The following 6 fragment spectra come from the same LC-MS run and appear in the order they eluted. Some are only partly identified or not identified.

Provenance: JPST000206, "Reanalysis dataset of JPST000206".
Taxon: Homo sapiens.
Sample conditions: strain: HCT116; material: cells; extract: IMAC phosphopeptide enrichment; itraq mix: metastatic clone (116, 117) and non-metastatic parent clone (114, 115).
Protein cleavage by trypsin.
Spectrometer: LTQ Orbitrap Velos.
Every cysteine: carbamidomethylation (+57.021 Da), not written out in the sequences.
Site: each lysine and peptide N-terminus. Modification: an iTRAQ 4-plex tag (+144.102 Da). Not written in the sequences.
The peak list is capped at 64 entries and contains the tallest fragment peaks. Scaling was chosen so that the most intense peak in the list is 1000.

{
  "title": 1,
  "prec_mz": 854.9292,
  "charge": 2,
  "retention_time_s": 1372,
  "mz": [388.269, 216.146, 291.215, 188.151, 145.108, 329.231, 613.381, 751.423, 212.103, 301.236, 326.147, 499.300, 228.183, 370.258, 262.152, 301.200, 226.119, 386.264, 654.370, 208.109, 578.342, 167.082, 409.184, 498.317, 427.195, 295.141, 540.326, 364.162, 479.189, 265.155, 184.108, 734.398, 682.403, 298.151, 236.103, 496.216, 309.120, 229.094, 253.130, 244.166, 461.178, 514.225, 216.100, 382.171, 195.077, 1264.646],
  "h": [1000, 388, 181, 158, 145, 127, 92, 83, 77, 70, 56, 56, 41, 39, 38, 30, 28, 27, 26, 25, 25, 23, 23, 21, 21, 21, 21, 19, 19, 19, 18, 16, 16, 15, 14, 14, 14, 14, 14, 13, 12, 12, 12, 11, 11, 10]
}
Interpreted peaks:
291.215	y(1)
388.269	y(2)
613.381	y(4)
216.146	b(1)
329.231	b(2)
540.326	b(4)
654.370	b(5)
370.258	y(2)-H2O
498.317	y(3)-H2O
499.300	y(3)-NH3
682.403	y(5)-H3PO4
188.151	a(1)
301.236	a(2)
184.108	internal PN-CO
212.103	internal PN
216.100	internal NT
226.119	internal PQ
229.094	internal NN
326.147	internal PNN
427.195	internal PNNT
514.225	internal PNNTS
145.108	tag ion
Leading candidate: ALPNNTSSS(ph)PQPK - 0.65; ALPNNT(ph)SSSPQPK - 0.10; ALPNNTS(ph)SSPQPK - 0.10; ALPNNTSS(ph)SPQPK - 0.10
Precursor neutral mass: 1707.844 Da

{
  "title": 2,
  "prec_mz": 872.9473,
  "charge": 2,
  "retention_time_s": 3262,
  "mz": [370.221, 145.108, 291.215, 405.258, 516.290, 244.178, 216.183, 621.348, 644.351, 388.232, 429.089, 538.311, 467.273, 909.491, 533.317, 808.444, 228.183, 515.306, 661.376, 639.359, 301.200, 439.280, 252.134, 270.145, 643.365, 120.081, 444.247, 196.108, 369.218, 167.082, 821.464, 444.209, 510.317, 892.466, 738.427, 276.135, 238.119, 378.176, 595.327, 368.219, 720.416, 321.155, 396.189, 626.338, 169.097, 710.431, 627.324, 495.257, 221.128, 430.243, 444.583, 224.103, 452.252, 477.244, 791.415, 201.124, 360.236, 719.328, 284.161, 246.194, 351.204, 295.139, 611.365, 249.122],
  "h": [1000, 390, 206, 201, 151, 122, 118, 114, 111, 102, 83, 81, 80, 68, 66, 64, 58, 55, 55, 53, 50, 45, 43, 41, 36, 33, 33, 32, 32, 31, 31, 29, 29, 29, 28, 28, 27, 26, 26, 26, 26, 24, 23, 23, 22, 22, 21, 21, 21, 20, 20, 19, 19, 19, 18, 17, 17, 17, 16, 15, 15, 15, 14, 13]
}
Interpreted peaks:
291.215	y(1)
405.258	y(2)
533.317	y(3)
661.376	y(4)
808.444	y(5)
909.491	y(6)
639.359	y(10)++
244.178	b(1)
301.200	b(2)
388.232	y(2)-NH3
515.306	y(3)-H2O
516.290	y(3)-NH3
643.365	y(4)-H2O
644.351	y(4)-NH3
791.415	y(5)-NH3
892.466	y(6)-NH3
370.221	b(3)-H3PO4
467.273	b(4)-H3PO4
538.311	b(5)-H3PO4
719.328	b(6)-H2O
738.427	b(7)-H3PO4
216.183	a(1)
169.097	internal PA
201.124	internal TV
221.128	internal TF-CO
249.122	internal TF
252.134	internal PAT-H2O
270.145	internal PAT
276.135	internal FQ
369.218	internal PATV
120.081	immonium F
145.108	tag ion
Leading candidate: VGS(ph)PATVTFQQNK - 0.98
Theoretical neutral mass: 1743.8800 Da
Precursor mass error: +0.0 ppm
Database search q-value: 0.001
Precursor neutral mass: 1743.880 Da

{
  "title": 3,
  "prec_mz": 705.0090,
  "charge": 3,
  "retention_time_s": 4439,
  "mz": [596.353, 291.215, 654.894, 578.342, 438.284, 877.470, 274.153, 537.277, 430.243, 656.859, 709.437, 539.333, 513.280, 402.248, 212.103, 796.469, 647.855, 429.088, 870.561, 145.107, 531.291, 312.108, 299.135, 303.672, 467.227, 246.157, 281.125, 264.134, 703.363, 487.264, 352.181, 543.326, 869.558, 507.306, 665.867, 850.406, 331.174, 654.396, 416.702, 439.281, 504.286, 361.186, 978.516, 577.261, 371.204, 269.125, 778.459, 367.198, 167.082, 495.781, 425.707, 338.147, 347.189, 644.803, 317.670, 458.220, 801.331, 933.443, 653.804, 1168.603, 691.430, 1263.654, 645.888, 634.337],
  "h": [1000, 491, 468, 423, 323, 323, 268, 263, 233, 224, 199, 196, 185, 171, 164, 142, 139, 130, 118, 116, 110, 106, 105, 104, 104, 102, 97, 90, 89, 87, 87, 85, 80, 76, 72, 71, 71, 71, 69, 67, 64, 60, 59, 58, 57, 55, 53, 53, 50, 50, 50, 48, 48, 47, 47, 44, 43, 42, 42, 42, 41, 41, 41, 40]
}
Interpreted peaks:
291.215	y(1)
438.284	y(2)
539.333	y(3)
596.353	y(4)
709.437	y(5)
796.469	y(6)
504.286	y(8)++
274.153	b(1)
371.204	b(2)
578.342	y(4)-H2O
691.430	y(5)-H2O
778.459	y(6)-H2O
537.277	b(4)-H3PO4
634.337	b(5)-H3PO4
801.331	b(6)-H2O
850.406	b(7)-H3PO4
246.157	a(1)
212.103	internal PN
269.125	internal GPN
281.125	internal PNS-H2O
299.135	internal PNS
145.107	tag ion
439.281	y(2) iso1
Leading candidate: EPPS(ph)PSETGPNSLGTFK - 0.98
Theoretical neutral mass: 2112.0020 Da
Precursor mass error: +1.5 ppm
Precursor neutral mass: 2112.005 Da

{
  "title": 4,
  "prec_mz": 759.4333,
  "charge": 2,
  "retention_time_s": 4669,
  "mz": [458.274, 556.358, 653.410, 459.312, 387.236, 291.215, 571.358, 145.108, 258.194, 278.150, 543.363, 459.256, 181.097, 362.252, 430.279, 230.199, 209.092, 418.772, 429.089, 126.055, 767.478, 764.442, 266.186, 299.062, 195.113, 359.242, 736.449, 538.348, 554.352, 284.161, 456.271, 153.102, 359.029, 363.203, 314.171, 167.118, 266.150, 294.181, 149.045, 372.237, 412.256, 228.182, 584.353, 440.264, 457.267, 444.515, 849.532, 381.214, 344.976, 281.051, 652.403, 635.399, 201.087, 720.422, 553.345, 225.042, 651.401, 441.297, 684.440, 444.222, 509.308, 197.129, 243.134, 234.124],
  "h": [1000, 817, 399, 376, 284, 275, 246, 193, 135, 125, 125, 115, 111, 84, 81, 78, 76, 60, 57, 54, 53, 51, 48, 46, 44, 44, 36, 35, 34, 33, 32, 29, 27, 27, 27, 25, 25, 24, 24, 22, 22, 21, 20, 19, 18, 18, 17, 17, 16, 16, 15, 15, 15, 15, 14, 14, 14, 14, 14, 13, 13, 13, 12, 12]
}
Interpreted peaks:
291.215	y(1)
362.252	y(2)
556.358	y(4)
653.410	y(5)
258.194	b(1)
387.236	b(2)
458.274	b(3)
571.358	b(4)
684.440	b(5)
441.297	y(3)-H2O
538.348	y(4)-H2O
736.449	y(6)-H3PO4
849.532	y(7)-H3PO4
440.264	b(3)-H2O
553.345	b(4)-H2O
767.478	b(6)-H3PO4
230.199	a(1)
359.242	a(2)
430.279	a(3)
543.363	a(4)
167.118	internal PP-CO
195.113	internal PP
201.087	internal EA
266.150	internal PPA
314.171	internal EAI
363.203	internal PPPA
145.108	tag ion
Leading candidate: LEAIIT(ph)PPPAK - 0.99
Theoretical neutral mass: 1516.8510 Da
Precursor mass error: +0.7 ppm
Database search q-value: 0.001
Precursor neutral mass: 1516.852 Da

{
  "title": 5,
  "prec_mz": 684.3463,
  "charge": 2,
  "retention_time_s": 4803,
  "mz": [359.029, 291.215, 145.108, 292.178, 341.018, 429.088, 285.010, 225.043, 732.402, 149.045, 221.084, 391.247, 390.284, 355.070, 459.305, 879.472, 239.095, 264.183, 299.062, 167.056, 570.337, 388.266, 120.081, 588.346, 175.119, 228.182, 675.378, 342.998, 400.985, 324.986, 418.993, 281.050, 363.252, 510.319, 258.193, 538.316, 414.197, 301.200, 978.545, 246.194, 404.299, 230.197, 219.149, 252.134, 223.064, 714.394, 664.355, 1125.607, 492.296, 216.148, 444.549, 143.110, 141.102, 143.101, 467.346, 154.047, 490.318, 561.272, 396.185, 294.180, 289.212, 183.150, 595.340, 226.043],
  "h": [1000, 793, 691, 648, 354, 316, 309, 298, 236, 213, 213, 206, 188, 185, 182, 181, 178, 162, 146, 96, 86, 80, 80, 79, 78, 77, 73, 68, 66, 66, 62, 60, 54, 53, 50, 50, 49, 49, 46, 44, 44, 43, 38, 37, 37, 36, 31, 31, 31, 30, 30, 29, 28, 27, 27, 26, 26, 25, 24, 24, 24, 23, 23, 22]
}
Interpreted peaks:
291.215	y(1)
390.284	y(2)
292.178	b(1)
391.247	b(2)
538.316	b(3)
595.340	b(4)
459.305	y(3)-H3PO4
588.346	y(4)-H3PO4
675.378	y(5)-H3PO4
732.402	y(6)-H3PO4
879.472	y(7)-H3PO4
978.545	y(8)-H3PO4
664.355	b(5)-H2O
264.183	a(1)
363.252	a(2)
510.319	a(3)
120.081	immonium F
145.108	tag ion
Leading candidate: FVFGSES(ph)VK - 0.90; FVFGS(ph)ESVK - 0.05
Theoretical neutral mass: 1366.6778 Da
Precursor mass error: +0.2 ppm
Precursor neutral mass: 1366.678 Da

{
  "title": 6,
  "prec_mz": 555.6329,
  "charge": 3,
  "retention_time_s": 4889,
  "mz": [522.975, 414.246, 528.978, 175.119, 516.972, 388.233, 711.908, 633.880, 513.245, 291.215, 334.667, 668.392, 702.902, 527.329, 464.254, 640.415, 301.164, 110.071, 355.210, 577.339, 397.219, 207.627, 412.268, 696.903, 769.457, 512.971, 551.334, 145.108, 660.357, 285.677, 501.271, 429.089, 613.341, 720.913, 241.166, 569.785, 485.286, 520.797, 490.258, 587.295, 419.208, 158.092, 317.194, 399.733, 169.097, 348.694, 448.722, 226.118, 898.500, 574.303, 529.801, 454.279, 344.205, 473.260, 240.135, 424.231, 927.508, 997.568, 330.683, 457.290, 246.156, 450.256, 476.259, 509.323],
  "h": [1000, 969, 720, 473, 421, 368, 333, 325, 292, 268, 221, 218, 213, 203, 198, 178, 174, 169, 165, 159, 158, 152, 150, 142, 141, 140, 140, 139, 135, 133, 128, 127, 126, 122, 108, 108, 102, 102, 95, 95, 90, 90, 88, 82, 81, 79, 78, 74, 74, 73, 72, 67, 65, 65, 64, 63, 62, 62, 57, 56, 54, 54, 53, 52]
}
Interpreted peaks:
175.119	y(1)
246.156	y(2)
317.194	y(3)
414.246	y(4)
207.627	y(4)++
527.329	y(5)
640.415	y(6)
769.457	y(7)
898.500	y(8)
997.568	y(9)
577.339	y(10)++
633.880	y(11)++
334.667	b(4)++
448.722	b(6)++
513.245	b(7)++
569.785	b(8)++
158.092	y(1)-NH3
397.219	y(4)-NH3
668.392	y(12)-H3PO4++
301.164	b(2)-H3PO4
285.677	b(4)-H3PO4++
399.733	b(6)-H3PO4++
927.508	b(7)-H3PO4
464.254	b(7)-H3PO4++
520.797	b(8)-H3PO4++
696.903	b(12)-H3PO4++
522.975	precursor-H3PO4+++
169.097	internal PA
240.135	internal PAA
145.108	tag ion
Leading candidate: SS(ph)IRVEEIIPAAR - 0.80; S(ph)SIRVEEIIPAAR - 0.20
Precursor neutral mass: 1663.877 Da